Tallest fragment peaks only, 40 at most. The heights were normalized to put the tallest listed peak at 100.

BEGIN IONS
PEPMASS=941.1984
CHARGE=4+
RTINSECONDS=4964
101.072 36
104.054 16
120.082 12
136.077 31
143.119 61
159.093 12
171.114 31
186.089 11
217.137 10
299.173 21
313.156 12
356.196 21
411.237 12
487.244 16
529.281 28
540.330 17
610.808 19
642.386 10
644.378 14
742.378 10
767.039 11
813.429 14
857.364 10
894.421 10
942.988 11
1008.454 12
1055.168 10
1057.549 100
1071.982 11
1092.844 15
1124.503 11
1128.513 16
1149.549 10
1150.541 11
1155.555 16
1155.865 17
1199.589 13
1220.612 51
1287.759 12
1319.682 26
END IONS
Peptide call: AVQGMLDFDYVC(cam)SRDEPSVAAMVYPFTGDHKQK
Confidence in the match: highly likely, 90%
Could also be: none found
Modifications: carbamidomethylation on C12
Molecular formula: C165H249N43O52S3
Calculated mass: 3760.7324 Da
Mass error: +8.5 ppm
Matched intensity: 63%
From protein: ATP-citrate synthase (ACLY, P53396)
Location: 508-540
Precursor neutral mass: 3760.764 Da
Fragment assignments:
- 101.072: imm Q
- 104.054: imm M
- 120.082: imm F
- 136.077: imm Y
- 143.119: a2
- 171.114: b2
- 186.089: int. QG
- 299.173: b3
- 356.196: b4
- 529.281: y9(2+)
- 540.330: y4
- 610.808: y10(2+)
- 813.429: y7
- 1057.549: y9
- 1220.612: y10
- 1319.682: y11

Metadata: Source organism: Homo sapiens. Conditions of this sample: extract: whole proteome; method: triplex SILAC (light/medium/heavy), basic reversed-phase fractionation, Q Exactive; silac mix: light DMSO, medium lenalidomide 1 uM, heavy lenalidomide 10 uM; fraction: 21. The protease used was trypsin. Fragmentation was done with HCD.